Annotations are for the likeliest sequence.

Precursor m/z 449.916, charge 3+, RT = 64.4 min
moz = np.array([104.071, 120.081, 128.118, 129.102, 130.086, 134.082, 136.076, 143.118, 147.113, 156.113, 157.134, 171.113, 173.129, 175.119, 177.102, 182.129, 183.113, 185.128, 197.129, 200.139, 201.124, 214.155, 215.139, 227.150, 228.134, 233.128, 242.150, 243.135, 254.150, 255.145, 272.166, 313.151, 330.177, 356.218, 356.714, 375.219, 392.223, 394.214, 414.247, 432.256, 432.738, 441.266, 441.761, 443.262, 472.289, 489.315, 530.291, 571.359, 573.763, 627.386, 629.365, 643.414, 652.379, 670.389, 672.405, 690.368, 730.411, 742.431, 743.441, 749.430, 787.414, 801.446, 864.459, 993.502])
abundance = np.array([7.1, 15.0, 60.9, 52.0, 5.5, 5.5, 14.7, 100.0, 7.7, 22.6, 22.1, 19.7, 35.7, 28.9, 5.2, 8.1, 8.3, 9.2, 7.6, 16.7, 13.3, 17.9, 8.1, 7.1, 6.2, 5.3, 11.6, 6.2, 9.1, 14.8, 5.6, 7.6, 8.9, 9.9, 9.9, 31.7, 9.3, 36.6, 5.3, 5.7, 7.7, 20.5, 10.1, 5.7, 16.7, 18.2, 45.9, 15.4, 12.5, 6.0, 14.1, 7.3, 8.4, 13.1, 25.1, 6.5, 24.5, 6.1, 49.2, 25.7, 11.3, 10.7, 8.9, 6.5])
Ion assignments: 175.119 is y(1) +R, 489.315 is y(4) +SVK, 652.379 is y(5) +Y, 749.430 is y(6) +P, 375.219 is y(6)^2, 864.459 is y(7) +D, 432.738 is y(7)^2, 993.502 is y(8) +E, 171.113 is b(1) +[Carbamidomethyl]-I, 242.150 is b(2) +A, 472.289 is y(4)-NH3, 143.118 is a(1), 214.155 is a(2), 136.076 is immonium Y
Suggested sequence: [Carbamidomethyl]-IAIEDPYSVKR (85%)
Mods: carbamidomethylation on the N-terminus | Calculated monoisotopic mass: 1346.7194 Da | Matched intensity: 30% | Bonds covered: 8 of 10 | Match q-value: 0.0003 | Source protein: Terminal uridylyltransferase 7 (TUT7, Q5VYS8) | Position in protein: 593-603 | Precursor neutral mass: 1346.726 Da | Residues whose order the peaks leave open: S8-K10

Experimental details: The biological source of the sample is Homo sapiens. Sample conditions: material: CD4+ T helper cells (TH0 culture); treatment: UV crosslinking; extract: oligo-dT RNA interactome capture eluate, RNase treated. Proteolysis: trypsin. Instrument: Q Exactive HF; fragmentation: HCD.